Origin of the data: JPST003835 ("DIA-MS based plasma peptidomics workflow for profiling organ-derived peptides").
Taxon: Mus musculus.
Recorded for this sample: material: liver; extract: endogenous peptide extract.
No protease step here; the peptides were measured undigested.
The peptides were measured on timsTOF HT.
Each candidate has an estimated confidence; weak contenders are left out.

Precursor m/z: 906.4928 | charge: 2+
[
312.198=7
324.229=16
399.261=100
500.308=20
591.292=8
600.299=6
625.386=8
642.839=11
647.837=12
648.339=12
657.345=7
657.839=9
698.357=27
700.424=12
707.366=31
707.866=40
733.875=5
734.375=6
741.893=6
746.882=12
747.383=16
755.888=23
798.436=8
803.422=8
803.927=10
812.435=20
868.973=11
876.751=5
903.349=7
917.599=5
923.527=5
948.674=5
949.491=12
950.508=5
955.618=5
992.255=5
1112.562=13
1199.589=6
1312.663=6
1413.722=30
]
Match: MSFISRNIYSLTPLLG (almost certain)
Modifications: none
Elemental formula: C83H134N20O23S
Calculated mass: 1810.9651 Da
Error: +3.3 ppm
Intensity explained: 81%
Cleavages seen: 8 of 15
Protein: Epoxide hydrolase 1 (Ephx1, Q9D379)
Location: 250-265
Measured neutral mass: 1810.971 Da
Stretches of unproven order: M1-I8
Identified fragments:
324.23	internal PLL
399.26	y4
500.31	y5
591.29	b10-H2O²⁺
600.30	b10²⁺
647.84	b11-H2O²⁺
648.34	b11-H2O²⁺ M+1
698.36	b12-H2O²⁺
700.42	y7
707.37	b12²⁺
707.87	b12²⁺ M+1
746.88	b13-H2O²⁺
747.38	b13-NH3²⁺
755.89	b13²⁺
803.42	b14-H2O²⁺
803.93	b14-NH3²⁺
812.44	b14²⁺
868.97	b15²⁺
949.49	b8
1112.56	b9
1199.59	b10
1312.66	b11
1413.72	b12